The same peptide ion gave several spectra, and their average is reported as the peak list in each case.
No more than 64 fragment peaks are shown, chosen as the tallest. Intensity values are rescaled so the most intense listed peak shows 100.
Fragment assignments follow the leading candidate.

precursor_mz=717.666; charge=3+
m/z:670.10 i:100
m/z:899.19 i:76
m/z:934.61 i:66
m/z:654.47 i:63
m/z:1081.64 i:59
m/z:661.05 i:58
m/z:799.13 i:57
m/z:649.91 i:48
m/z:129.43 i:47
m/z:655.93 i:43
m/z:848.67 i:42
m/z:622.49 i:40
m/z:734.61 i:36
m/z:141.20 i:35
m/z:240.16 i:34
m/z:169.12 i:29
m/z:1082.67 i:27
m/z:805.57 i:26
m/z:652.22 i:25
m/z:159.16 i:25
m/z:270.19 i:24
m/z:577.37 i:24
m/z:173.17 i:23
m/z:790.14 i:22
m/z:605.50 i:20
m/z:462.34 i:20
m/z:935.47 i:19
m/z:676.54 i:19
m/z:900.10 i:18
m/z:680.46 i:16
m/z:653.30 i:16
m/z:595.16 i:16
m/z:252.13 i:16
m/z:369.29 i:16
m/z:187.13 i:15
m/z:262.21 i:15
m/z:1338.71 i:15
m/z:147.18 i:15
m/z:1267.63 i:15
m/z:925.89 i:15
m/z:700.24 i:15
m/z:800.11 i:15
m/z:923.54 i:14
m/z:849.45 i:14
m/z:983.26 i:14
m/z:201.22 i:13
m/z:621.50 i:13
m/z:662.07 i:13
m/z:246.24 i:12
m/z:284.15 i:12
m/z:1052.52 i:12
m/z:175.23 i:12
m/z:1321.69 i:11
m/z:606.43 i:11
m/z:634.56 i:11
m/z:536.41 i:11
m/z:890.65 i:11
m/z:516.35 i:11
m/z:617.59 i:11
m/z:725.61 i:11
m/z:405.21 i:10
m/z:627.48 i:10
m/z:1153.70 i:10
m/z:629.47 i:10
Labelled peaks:
- 147.18: y1
- 262.21: y2
- 680.46: y6
- 923.54: y8
- 462.34: y8++
- 1052.52: y9
- 1153.70: y10
- 577.37: y10++
- 1267.63: y11
- 634.56: y11++
- 1338.71: y12
- 670.10: y12++
- 734.61: y13++
- 799.13: y14++
- 848.67: y15++
- 899.19: y16++
- 934.61: y17++
- 983.26: y18++
- 655.93: y18+++
- 187.13: b2
- 284.15: b3
- 661.05: y12-H2O++
- 169.12: b2-H2O
- 159.16: a2
Call: DAPATVEEANTESRPGYTDK, 0.99
Mods: none
Explained intensity: 47%
Cleavages seen: 14 of 19

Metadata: Sampled organism(s): Zea mays. Fragmentation mode: HCD. Fragment tolerance: 0.5 m/z.